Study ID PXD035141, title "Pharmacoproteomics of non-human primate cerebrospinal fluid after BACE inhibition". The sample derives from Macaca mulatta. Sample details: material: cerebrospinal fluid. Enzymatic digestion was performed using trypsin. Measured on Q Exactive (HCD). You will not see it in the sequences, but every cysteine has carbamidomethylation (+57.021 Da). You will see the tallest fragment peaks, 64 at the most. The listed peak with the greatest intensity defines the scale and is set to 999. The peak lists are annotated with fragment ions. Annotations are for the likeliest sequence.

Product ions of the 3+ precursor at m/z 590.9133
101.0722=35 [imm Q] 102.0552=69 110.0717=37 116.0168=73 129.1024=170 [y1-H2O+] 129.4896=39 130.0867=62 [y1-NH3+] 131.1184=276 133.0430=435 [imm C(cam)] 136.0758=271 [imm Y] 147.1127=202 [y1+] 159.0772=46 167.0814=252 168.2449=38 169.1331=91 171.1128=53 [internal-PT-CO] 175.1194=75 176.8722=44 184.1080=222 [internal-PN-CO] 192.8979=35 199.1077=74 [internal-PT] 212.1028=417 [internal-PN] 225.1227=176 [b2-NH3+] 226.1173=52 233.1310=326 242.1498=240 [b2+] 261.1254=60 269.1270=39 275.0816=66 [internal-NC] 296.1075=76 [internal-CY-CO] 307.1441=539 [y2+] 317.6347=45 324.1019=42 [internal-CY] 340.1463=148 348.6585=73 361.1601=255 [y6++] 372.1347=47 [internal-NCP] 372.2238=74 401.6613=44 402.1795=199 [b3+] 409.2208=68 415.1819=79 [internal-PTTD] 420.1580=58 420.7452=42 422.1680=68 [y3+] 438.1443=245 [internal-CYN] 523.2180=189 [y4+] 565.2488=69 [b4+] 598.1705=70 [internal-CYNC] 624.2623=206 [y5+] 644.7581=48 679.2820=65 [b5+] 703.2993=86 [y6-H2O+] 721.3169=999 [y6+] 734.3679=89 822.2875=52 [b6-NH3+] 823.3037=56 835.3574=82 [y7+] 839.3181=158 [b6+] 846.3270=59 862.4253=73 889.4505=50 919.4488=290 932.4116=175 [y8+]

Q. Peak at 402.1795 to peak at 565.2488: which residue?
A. The two peaks differ by 163.0693; this matches tyrosine (Y), residue mass 163.0633.

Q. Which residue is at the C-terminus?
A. Lysine, symbol K.

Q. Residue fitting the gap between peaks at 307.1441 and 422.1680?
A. They sit 115.0239 apart, and that matches aspartate (D) (residue mass 115.0269).

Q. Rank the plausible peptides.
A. LQCYNCPNPTTDCK [very high, 99%]

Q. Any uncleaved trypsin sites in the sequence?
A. No missed cleavages.

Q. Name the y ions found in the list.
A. y1, y2, y3, y4, y5, y6, y7 and y8.

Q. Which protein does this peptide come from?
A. CD59 glycoprotein (C14H11orf91, A0A5F8AJX4), residues 92 to 105 (other genes whose proteins hold it: 1).

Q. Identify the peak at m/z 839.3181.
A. Ion b6+ is the peak at m/z 839.3181: the first 6 residues (LQCYNC), charge 1+.